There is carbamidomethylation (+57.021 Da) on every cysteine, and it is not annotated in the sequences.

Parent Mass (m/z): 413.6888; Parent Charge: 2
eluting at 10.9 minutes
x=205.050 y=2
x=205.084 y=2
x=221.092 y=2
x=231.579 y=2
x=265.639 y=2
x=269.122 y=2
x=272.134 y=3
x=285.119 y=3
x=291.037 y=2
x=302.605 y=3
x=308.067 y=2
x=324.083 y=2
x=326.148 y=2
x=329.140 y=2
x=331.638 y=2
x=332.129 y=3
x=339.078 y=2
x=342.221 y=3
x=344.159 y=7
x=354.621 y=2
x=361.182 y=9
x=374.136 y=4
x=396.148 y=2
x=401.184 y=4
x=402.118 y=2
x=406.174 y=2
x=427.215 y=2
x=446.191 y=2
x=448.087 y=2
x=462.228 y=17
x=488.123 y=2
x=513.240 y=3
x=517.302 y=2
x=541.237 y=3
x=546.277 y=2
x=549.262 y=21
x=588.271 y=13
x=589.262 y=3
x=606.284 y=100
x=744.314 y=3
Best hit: GYGSTGER - 99%
PTMs: none | Formula: C33H51N11O14 | Calculated monoisotopic mass: 825.3617 Da | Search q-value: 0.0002 | From protein: TonB-dependent receptor (CCNA_03227, A0A0H3CB54) | Position in protein: 489-496 | Order taken from the database: G1-Y2, G6-R8
Interpreted peaks: b2 = 221.092 | y3-17 = 344.159 | y3 = 361.182 | y4 = 462.228 | y5 = 549.262 | y6-18 = 588.271 | y6-17 = 589.262 | y6 = 606.284

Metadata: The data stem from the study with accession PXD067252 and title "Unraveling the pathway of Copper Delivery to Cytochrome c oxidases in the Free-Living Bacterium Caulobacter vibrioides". Sample source (organism): Caulobacter vibrioides NA1000. Experimental condition: strain: NA1000; material: whole cells. The sample was digested using trypsin. Data were collected on timsTOF Pro.